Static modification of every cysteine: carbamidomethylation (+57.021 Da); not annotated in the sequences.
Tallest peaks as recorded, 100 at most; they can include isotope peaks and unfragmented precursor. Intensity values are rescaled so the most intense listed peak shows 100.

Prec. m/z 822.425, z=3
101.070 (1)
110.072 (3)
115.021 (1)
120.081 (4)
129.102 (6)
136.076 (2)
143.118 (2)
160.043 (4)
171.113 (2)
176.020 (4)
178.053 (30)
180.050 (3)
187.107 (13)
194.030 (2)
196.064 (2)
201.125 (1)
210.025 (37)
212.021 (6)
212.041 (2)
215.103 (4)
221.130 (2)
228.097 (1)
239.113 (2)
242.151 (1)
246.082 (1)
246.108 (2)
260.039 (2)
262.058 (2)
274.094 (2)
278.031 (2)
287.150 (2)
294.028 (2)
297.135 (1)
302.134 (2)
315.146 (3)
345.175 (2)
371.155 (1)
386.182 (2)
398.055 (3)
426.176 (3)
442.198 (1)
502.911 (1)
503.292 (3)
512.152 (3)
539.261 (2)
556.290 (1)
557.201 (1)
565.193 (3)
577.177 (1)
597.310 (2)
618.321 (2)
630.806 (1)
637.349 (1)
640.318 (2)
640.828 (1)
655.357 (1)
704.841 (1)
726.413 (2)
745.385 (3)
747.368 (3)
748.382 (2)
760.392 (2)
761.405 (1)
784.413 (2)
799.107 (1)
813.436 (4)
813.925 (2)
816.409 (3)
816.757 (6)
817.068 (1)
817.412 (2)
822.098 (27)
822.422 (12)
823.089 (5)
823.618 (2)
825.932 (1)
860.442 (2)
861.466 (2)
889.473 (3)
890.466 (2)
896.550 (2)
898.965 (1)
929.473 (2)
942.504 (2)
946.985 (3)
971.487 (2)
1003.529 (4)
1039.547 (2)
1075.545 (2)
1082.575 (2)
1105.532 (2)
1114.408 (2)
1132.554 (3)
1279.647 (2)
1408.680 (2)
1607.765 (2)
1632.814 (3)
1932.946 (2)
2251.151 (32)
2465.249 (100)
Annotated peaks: y(4) 503.292, y(5) +D 618.321, y(6) +E 747.368, y(7) +L 860.442, y(9) +NT 1075.545, y(10) +G 1132.554, y(11) +F 1279.647, y(11)++ 640.318, y(12) +E 1408.680, y(12)++ 704.841, y(15)++ +KLK 889.473, y(16)++ +D 946.985, y(17)++ +L 1003.529, y(19)++ +SA 1082.575, y(20) +S 2251.151, b(2) +DV 215.103, b(3) +S 302.134, b(8) 816.409, y(14)-NH3 1632.814, b(4)-H2O 371.155, b(5)-H2O 442.198, a(2) 187.107, prec-NH3+++ 816.757, prec+++ 822.422, prec 2465.249, int SSA-H2O 228.097, int SSA 246.108, int VSSA 345.175, imm. F 120.081, b(8) M+1 817.412
Peptide matches:
  DVSSALDKLKEFGNTLEDKARE [almost certain]
Modified residues: none; Chemical formula: C105H173N29O39; Monoisotopic mass: 2464.2445 Da; Source protein: Apolipoprotein C-I (APOC1, P02654); Precursor neutral mass: 2464.253 Da; Order not fixed by the main ion series: D1-V2, S4-A5, L9-K10, N14-T15, K19-E22

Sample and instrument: Derived from Homo sapiens. Conditions of this sample: material: serum. The samples were not digested with a protease. Note that the instrument was Q Exactive.